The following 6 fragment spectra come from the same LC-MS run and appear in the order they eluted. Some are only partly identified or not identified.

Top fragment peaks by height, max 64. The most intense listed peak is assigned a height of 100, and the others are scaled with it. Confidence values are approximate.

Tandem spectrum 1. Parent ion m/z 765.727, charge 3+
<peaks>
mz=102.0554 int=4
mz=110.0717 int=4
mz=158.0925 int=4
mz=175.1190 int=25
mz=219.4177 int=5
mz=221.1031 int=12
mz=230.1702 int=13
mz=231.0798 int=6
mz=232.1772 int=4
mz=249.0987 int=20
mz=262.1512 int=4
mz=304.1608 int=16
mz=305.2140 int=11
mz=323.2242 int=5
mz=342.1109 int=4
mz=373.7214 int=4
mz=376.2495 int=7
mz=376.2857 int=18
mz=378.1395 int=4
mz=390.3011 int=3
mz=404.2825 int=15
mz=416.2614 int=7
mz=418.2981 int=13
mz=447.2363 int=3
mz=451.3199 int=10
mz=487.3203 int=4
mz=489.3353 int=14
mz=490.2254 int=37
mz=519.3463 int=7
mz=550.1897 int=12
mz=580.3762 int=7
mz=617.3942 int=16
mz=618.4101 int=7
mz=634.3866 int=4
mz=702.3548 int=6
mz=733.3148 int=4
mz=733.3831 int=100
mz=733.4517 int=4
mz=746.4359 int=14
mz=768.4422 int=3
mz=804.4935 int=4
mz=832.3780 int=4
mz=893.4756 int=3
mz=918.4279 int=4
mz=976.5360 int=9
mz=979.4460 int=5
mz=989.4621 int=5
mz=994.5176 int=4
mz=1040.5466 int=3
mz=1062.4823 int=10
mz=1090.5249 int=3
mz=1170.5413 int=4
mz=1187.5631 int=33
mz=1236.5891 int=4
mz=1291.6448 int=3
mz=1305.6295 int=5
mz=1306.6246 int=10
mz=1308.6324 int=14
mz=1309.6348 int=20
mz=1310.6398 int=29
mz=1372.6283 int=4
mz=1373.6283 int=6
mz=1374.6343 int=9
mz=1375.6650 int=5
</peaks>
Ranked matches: {"(tmtpro)-ALQEM(ox)TIPTASEAQEQAR isolated at M+1": 0.99}
Elemental formula: C89[13C]7H161N25[15N]2O35S
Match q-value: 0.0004
Order not shown by the fragments: S11-E12, A13-A17
Assignments:
<peaks>
mz=102.0554 int=4 immonium E
mz=110.0717 int=4 ?
mz=158.0925 int=4 y1-NH3
mz=175.1190 int=25 y1
mz=219.4177 int=5 ?
mz=221.1031 int=12 ?
mz=230.1702 int=13 ?
mz=231.0798 int=6 ?
mz=232.1772 int=4 ?
mz=249.0987 int=20 ?
mz=262.1512 int=4 ?
mz=304.1608 int=16 ?
mz=305.2140 int=11 tag ion
mz=323.2242 int=5 ?
mz=342.1109 int=4 ?
mz=373.7214 int=4 ?
mz=376.2495 int=7 b1
mz=376.2857 int=18 ?
mz=378.1395 int=4 ?
mz=390.3011 int=3 ?
mz=404.2825 int=15 ?
mz=416.2614 int=7 ?
mz=418.2981 int=13 ?
mz=447.2363 int=3 ?
mz=451.3199 int=10 ?
mz=487.3203 int=4 ?
mz=489.3353 int=14 b2
mz=490.2254 int=37 ?
mz=519.3463 int=7 ?
mz=550.1897 int=12 ?
mz=580.3762 int=7 ?
mz=617.3942 int=16 b3
mz=618.4101 int=7 ?
mz=634.3866 int=4 ?
mz=702.3548 int=6 y6
mz=733.3148 int=4 ?
mz=733.3831 int=100 ?
mz=733.4517 int=4 ?
mz=746.4359 int=14 b4
mz=768.4422 int=3 ?
mz=804.4935 int=4 ?
mz=832.3780 int=4 ?
mz=893.4756 int=3 b5
mz=918.4279 int=4 y8
mz=976.5360 int=9 ?
mz=979.4460 int=5 ?
mz=989.4621 int=5 y9
mz=994.5176 int=4 b6
mz=1040.5466 int=3 ?
mz=1062.4823 int=10 ?
mz=1090.5249 int=3 y10
mz=1170.5413 int=4 y11-NH3
mz=1187.5631 int=33 y11
mz=1236.5891 int=4 ?
mz=1291.6448 int=3 ?
mz=1305.6295 int=5 ?
mz=1306.6246 int=10 ?
mz=1308.6324 int=14 ?
mz=1309.6348 int=20 ?
mz=1310.6398 int=29 ?
mz=1372.6283 int=4 ?
mz=1373.6283 int=6 ?
mz=1374.6343 int=9 ?
mz=1375.6650 int=5 ?
</peaks>

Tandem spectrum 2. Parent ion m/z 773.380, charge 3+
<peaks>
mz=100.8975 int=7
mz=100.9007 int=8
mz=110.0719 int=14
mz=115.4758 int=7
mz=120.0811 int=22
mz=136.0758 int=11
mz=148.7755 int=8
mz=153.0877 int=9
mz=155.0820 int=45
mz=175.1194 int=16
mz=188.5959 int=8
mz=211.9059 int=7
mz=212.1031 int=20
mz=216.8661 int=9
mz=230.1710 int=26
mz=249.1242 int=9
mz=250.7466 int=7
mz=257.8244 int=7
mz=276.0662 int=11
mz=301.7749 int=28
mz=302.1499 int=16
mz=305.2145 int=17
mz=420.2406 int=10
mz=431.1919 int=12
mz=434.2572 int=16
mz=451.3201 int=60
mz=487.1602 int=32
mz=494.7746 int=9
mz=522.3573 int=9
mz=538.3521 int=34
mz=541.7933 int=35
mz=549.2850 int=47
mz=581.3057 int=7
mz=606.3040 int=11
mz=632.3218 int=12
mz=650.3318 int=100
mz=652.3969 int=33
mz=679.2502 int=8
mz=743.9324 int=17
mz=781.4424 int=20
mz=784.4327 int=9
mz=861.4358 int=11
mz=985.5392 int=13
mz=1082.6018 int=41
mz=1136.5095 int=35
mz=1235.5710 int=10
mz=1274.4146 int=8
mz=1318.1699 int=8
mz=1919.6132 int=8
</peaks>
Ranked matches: {"(tmtpro)-EDTPNC(cam)DVPGFENSK(tmtpro) isolated at M+1": 0.99}
Elemental formula: C86[13C]14H155N21[15N]4O35S
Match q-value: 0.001
Order not shown by the fragments: P4-N5, C6-V8, G10-F11
Assignments:
<peaks>
mz=100.8975 int=7 ?
mz=100.9007 int=8 ?
mz=110.0719 int=14 ?
mz=115.4758 int=7 ?
mz=120.0811 int=22 immonium F
mz=136.0758 int=11 ?
mz=148.7755 int=8 ?
mz=153.0877 int=9 ?
mz=155.0820 int=45 internal-PG
mz=175.1194 int=16 ?
mz=188.5959 int=8 ?
mz=211.9059 int=7 ?
mz=212.1031 int=20 internal-PN
mz=216.8661 int=9 ?
mz=230.1710 int=26 ?
mz=249.1242 int=9 ?
mz=250.7466 int=7 ?
mz=257.8244 int=7 ?
mz=276.0662 int=11 internal-C(cam)D
mz=301.7749 int=28 ?
mz=302.1499 int=16 internal-PGF
mz=305.2145 int=17 tag ion
mz=420.2406 int=10 ?
mz=431.1919 int=12 internal-PGFE
mz=434.2572 int=16 b1
mz=451.3201 int=60 y1
mz=487.1602 int=32 internal-PNC(cam)D
mz=494.7746 int=9 ?
mz=522.3573 int=9 ?
mz=538.3521 int=34 y2
mz=541.7933 int=35 y7 2+
mz=549.2850 int=47 b2
mz=581.3057 int=7 ?
mz=606.3040 int=11 ?
mz=632.3218 int=12 b3-H2O
mz=650.3318 int=100 b3
mz=652.3969 int=33 y3
mz=679.2502 int=8 ?
mz=743.9324 int=17 ?
mz=781.4424 int=20 y4
mz=784.4327 int=9 ?
mz=861.4358 int=11 b5
mz=985.5392 int=13 y6
mz=1082.6018 int=41 ?
mz=1136.5095 int=35 ?
mz=1235.5710 int=10 ?
mz=1274.4146 int=8 ?
mz=1318.1699 int=8 ?
mz=1919.6132 int=8 ?
</peaks>

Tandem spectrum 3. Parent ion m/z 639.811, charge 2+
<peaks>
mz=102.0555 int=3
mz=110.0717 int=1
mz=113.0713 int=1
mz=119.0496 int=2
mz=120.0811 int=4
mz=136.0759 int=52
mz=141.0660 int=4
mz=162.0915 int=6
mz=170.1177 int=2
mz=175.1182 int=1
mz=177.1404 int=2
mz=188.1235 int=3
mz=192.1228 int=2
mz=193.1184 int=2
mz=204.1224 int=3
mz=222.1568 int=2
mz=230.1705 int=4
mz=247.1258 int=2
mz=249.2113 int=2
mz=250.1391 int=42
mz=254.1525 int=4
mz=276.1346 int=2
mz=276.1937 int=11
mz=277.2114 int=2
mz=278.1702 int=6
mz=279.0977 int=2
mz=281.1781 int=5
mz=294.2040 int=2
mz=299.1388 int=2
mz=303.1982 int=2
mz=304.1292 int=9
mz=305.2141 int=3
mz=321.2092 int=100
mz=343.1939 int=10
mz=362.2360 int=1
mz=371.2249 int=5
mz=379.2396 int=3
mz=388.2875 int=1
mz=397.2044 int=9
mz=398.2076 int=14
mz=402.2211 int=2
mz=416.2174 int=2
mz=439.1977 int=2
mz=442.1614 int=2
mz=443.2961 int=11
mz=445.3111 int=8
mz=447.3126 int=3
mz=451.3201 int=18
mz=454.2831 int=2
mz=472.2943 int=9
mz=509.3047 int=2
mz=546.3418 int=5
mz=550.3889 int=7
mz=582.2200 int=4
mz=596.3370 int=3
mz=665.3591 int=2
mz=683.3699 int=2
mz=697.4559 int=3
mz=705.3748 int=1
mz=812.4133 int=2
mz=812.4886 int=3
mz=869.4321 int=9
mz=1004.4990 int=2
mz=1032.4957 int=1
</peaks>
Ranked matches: {"(tmtpro)-GFSSEGYID": 0.85}
Elemental formula: C51[13C]7H84N10[15N]2O20
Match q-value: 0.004
Order not shown by the fragments: I8-D9
Assignments:
<peaks>
mz=102.0555 int=3 immonium E
mz=110.0717 int=1 ?
mz=113.0713 int=1 ?
mz=119.0496 int=2 ?
mz=120.0811 int=4 immonium F
mz=136.0759 int=52 immonium Y
mz=141.0660 int=4 ?
mz=162.0915 int=6 ?
mz=170.1177 int=2 ?
mz=175.1182 int=1 ?
mz=177.1404 int=2 ?
mz=188.1235 int=3 ?
mz=192.1228 int=2 ?
mz=193.1184 int=2 ?
mz=204.1224 int=3 ?
mz=222.1568 int=2 ?
mz=230.1705 int=4 ?
mz=247.1258 int=2 y2
mz=249.2113 int=2 ?
mz=250.1391 int=42 ?
mz=254.1525 int=4 ?
mz=276.1346 int=2 ?
mz=276.1937 int=11 ?
mz=277.2114 int=2 ?
mz=278.1702 int=6 ?
mz=279.0977 int=2 ?
mz=281.1781 int=5 ?
mz=294.2040 int=2 ?
mz=299.1388 int=2 ?
mz=303.1982 int=2 ?
mz=304.1292 int=9 ?
mz=305.2141 int=3 tag ion
mz=321.2092 int=100 ?
mz=343.1939 int=10 ?
mz=362.2360 int=1 b1
mz=371.2249 int=5 ?
mz=379.2396 int=3 ?
mz=388.2875 int=1 ?
mz=397.2044 int=9 ?
mz=398.2076 int=14 ?
mz=402.2211 int=2 ?
mz=416.2174 int=2 ?
mz=439.1977 int=2 ?
mz=442.1614 int=2 ?
mz=443.2961 int=11 ?
mz=445.3111 int=8 ?
mz=447.3126 int=3 ?
mz=451.3201 int=18 ?
mz=454.2831 int=2 ?
mz=472.2943 int=9 ?
mz=509.3047 int=2 b2
mz=546.3418 int=5 ?
mz=550.3889 int=7 ?
mz=582.2200 int=4 ?
mz=596.3370 int=3 b3
mz=665.3591 int=2 b4-H2O
mz=683.3699 int=2 b4
mz=697.4559 int=3 ?
mz=705.3748 int=1 ?
mz=812.4133 int=2 b5
mz=812.4886 int=3 ?
mz=869.4321 int=9 b6
mz=1004.4990 int=2 a7
mz=1032.4957 int=1 b7
</peaks>

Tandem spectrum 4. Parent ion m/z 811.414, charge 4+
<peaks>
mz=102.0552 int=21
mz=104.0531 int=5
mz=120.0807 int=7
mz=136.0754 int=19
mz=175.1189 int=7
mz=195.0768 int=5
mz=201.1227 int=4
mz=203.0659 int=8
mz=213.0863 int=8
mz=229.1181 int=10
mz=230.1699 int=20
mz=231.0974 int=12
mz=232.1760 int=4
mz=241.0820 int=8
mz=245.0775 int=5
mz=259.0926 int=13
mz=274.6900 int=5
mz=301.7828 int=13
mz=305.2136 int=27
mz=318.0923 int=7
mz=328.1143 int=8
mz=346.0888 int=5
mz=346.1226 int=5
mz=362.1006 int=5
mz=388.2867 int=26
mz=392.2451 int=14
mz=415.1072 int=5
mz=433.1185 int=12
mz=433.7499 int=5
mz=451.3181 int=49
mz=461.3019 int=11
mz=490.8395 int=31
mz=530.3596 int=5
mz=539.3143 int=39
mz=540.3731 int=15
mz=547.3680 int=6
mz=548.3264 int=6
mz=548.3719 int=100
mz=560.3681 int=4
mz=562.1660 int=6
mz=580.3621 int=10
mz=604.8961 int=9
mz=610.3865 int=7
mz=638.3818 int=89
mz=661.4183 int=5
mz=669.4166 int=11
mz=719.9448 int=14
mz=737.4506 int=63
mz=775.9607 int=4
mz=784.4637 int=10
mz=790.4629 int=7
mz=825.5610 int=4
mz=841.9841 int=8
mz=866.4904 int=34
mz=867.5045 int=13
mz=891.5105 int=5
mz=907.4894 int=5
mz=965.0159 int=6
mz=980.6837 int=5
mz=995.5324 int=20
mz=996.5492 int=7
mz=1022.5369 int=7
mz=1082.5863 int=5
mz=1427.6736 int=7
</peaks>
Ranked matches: {"(tmtpro)-SFVVEESDDDMDETEEVK(tmtpro)PK(tmtpro) isolated at M+2": 0.99}
Elemental formula: C121[13C]21H225N25[15N]6O51S
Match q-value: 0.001
Order not shown by the fragments: none
Assignments:
<peaks>
mz=102.0552 int=21 immonium E
mz=104.0531 int=5 immonium M
mz=120.0807 int=7 immonium F
mz=136.0754 int=19 ?
mz=175.1189 int=7 ?
mz=195.0768 int=5 ?
mz=201.1227 int=4 internal-VE-CO
mz=203.0659 int=8 internal-SD
mz=213.0863 int=8 internal-ET-H2O
mz=229.1181 int=10 internal-VE
mz=230.1699 int=20 ?
mz=231.0974 int=12 internal-ET
mz=232.1760 int=4 ?
mz=241.0820 int=8 internal-EE-H2O
mz=245.0775 int=5 internal-DE
mz=259.0926 int=13 internal-EE
mz=274.6900 int=5 y2 2+
mz=301.7828 int=13 ?
mz=305.2136 int=27 tag ion
mz=318.0923 int=7 internal-SDD
mz=328.1143 int=8 internal-EES-H2O
mz=346.0888 int=5 internal-DDD
mz=346.1226 int=5 internal-EES
mz=362.1006 int=5 internal-DDM
mz=388.2867 int=26 ?
mz=392.2451 int=14 b1
mz=415.1072 int=5 ?
mz=433.1185 int=12 internal-SDDD
mz=433.7499 int=5 ?
mz=451.3181 int=49 y1
mz=461.3019 int=11 ?
mz=490.8395 int=31 y3 2+
mz=530.3596 int=5 y2-H2O
mz=539.3143 int=39 b2
mz=540.3731 int=15 y4 2+
mz=547.3680 int=6 ?
mz=548.3264 int=6 ?
mz=548.3719 int=100 y2
mz=560.3681 int=4 ?
mz=562.1660 int=6 ?
mz=580.3621 int=10 ?
mz=604.8961 int=9 y5 2+
mz=610.3865 int=7 a3
mz=638.3818 int=89 b3
mz=661.4183 int=5 internal-EVK(tmtpro)
mz=669.4166 int=11 y6 2+
mz=719.9448 int=14 y7 2+
mz=737.4506 int=63 b4
mz=775.9607 int=4 y8-NH3 2+
mz=784.4637 int=10 y8 2+
mz=790.4629 int=7 internal-EEVK(tmtpro)
mz=825.5610 int=4 ?
mz=841.9841 int=8 y9 2+
mz=866.4904 int=34 b5
mz=867.5045 int=13 ?
mz=891.5105 int=5 ?
mz=907.4894 int=5 y10 2+
mz=965.0159 int=6 y11 2+
mz=980.6837 int=5 y3
mz=995.5324 int=20 b6
mz=996.5492 int=7 ?
mz=1022.5369 int=7 y12 2+
mz=1082.5863 int=5 b7
mz=1427.6736 int=7 ?
</peaks>

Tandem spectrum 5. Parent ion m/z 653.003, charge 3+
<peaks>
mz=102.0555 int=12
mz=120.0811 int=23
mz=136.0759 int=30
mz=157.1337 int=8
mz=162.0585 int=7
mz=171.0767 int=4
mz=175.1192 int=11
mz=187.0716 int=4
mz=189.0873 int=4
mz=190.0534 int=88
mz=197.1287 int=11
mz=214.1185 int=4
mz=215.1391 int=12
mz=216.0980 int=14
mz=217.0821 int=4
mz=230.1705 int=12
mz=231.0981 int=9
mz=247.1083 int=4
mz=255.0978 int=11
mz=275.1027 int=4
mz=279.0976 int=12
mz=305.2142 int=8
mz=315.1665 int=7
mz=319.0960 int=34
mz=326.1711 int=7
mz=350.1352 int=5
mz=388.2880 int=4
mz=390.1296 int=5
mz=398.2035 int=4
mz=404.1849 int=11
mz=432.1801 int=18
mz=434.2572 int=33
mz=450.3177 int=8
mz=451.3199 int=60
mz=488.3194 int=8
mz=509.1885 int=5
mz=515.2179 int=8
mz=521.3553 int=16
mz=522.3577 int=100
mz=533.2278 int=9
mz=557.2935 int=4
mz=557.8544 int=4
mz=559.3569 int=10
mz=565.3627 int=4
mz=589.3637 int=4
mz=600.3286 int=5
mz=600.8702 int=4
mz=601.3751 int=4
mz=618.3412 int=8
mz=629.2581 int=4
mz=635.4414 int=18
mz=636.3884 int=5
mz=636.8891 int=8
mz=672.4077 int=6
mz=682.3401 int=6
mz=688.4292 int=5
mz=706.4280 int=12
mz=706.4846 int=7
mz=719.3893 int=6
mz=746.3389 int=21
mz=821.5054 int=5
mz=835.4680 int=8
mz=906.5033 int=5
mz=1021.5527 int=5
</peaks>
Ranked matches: {"(tmtpro)-EPSTSEDAEFASILR isolated at M+1": 0.99}
Elemental formula: C78[13C]7H135N19[15N]2O31
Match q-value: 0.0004
Order not shown by the fragments: P2-S3, S5-D7, S12-L14
Assignments:
<peaks>
mz=102.0555 int=12 immonium E
mz=120.0811 int=23 immonium F
mz=136.0759 int=30 ?
mz=157.1337 int=8 ?
mz=162.0585 int=7 ?
mz=171.0767 int=4 ?
mz=175.1192 int=11 y1
mz=187.0716 int=4 ?
mz=189.0873 int=4 ?
mz=190.0534 int=88 ?
mz=197.1287 int=11 ?
mz=214.1185 int=4 ?
mz=215.1391 int=12 ?
mz=216.0980 int=14 ?
mz=217.0821 int=4 ?
mz=230.1705 int=12 ?
mz=231.0981 int=9 ?
mz=247.1083 int=4 ?
mz=255.0978 int=11 ?
mz=275.1027 int=4 ?
mz=279.0976 int=12 ?
mz=305.2142 int=8 tag ion
mz=315.1665 int=7 ?
mz=319.0960 int=34 ?
mz=326.1711 int=7 ?
mz=350.1352 int=5 ?
mz=388.2880 int=4 ?
mz=390.1296 int=5 ?
mz=398.2035 int=4 ?
mz=404.1849 int=11 ?
mz=432.1801 int=18 ?
mz=434.2572 int=33 b1
mz=450.3177 int=8 ?
mz=451.3199 int=60 ?
mz=488.3194 int=8 y4
mz=509.1885 int=5 ?
mz=515.2179 int=8 ?
mz=521.3553 int=16 ?
mz=522.3577 int=100 ?
mz=533.2278 int=9 ?
mz=557.2935 int=4 ?
mz=557.8544 int=4 ?
mz=559.3569 int=10 y5
mz=565.3627 int=4 ?
mz=589.3637 int=4 ?
mz=600.3286 int=5 b3-H2O
mz=600.8702 int=4 ?
mz=601.3751 int=4 ?
mz=618.3412 int=8 b3
mz=629.2581 int=4 ?
mz=635.4414 int=18 ?
mz=636.3884 int=5 ?
mz=636.8891 int=8 ?
mz=672.4077 int=6 ?
mz=682.3401 int=6 ?
mz=688.4292 int=5 ?
mz=706.4280 int=12 y6
mz=706.4846 int=7 ?
mz=719.3893 int=6 b4
mz=746.3389 int=21 ?
mz=821.5054 int=5 ?
mz=835.4680 int=8 y7
mz=906.5033 int=5 y8
mz=1021.5527 int=5 ?
</peaks>

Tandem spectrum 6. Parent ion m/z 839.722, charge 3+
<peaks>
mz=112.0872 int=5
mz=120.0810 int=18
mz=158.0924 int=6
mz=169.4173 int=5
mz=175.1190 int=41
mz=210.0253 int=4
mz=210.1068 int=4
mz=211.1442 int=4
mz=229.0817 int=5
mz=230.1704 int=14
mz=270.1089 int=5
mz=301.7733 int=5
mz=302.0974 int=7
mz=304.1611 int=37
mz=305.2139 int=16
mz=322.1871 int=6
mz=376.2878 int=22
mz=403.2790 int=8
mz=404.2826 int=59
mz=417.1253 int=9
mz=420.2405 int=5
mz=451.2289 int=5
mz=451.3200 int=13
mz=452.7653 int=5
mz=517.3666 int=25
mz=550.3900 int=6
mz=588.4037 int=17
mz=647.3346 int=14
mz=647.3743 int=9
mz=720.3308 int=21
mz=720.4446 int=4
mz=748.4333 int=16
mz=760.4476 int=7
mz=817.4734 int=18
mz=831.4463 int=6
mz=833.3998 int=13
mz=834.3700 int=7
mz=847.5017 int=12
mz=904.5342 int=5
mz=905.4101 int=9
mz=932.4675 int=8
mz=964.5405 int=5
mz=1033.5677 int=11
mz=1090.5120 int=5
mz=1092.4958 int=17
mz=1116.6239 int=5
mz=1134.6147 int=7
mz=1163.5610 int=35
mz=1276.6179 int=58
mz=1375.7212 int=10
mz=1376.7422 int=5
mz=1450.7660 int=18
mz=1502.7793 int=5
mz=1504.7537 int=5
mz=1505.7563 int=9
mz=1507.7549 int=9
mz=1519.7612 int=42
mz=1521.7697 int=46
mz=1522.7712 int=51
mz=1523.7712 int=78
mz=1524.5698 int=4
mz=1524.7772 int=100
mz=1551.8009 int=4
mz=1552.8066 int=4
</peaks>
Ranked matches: {"(tmtpro)-DLNLGFAM(ox)DEGQ(deam)ANPGDEFR": 0.65, "(tmtpro)-DLNLGFAM(ox)DEGQANPGDEFR isolated at M+1": 0.25}
Either deamidation, or the instrument picked a heavier isotope.
Assignments for the leading candidate:
<peaks>
mz=112.0872 int=5 immonium R-NH3
mz=120.0810 int=18 immonium F
mz=158.0924 int=6 y1-NH3
mz=169.4173 int=5 ?
mz=175.1190 int=41 y1
mz=210.0253 int=4 ?
mz=210.1068 int=4 ?
mz=211.1442 int=4 ?
mz=229.0817 int=5 ?
mz=230.1704 int=14 ?
mz=270.1089 int=5 ?
mz=301.7733 int=5 ?
mz=302.0974 int=7 ?
mz=304.1611 int=37 ?
mz=305.2139 int=16 tag ion
mz=322.1871 int=6 y2
mz=376.2878 int=22 ?
mz=403.2790 int=8 ?
mz=404.2826 int=59 ?
mz=417.1253 int=9 ?
mz=420.2405 int=5 b1
mz=451.2289 int=5 y3
mz=451.3200 int=13 ?
mz=452.7653 int=5 ?
mz=517.3666 int=25 ?
mz=550.3900 int=6 ?
mz=588.4037 int=17 ?
mz=647.3346 int=14 ?
mz=647.3743 int=9 ?
mz=720.3308 int=21 y6
mz=720.4446 int=4 ?
mz=748.4333 int=16 ?
mz=760.4476 int=7 b4
mz=817.4734 int=18 b5
mz=831.4463 int=6 ?
mz=833.3998 int=13 ?
mz=834.3700 int=7 y7
mz=847.5017 int=12 ?
mz=904.5342 int=5 ?
mz=905.4101 int=9 y8
mz=932.4675 int=8 ?
mz=964.5405 int=5 b6
mz=1033.5677 int=11 ?
mz=1090.5120 int=5 ?
mz=1092.4958 int=17 ?
mz=1116.6239 int=5 ?
mz=1134.6147 int=7 ?
mz=1163.5610 int=35 ?
mz=1276.6179 int=58 ?
mz=1375.7212 int=10 ?
mz=1376.7422 int=5 ?
mz=1450.7660 int=18 ?
mz=1502.7793 int=5 ?
mz=1504.7537 int=5 ?
mz=1505.7563 int=9 ?
mz=1507.7549 int=9 ?
mz=1519.7612 int=42 ?
mz=1521.7697 int=46 ?
mz=1522.7712 int=51 ?
mz=1523.7712 int=78 ?
mz=1524.5698 int=4 ?
mz=1524.7772 int=100 ?
mz=1551.8009 int=4 ?
mz=1552.8066 int=4 ?
</peaks>

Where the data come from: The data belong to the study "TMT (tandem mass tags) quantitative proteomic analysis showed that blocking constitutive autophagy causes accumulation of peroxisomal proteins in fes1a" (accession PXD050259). Species sampled: Arabidopsis thaliana. For digestion, trypsin was used. Data were collected with HCD fragmentation on Q Exactive HF.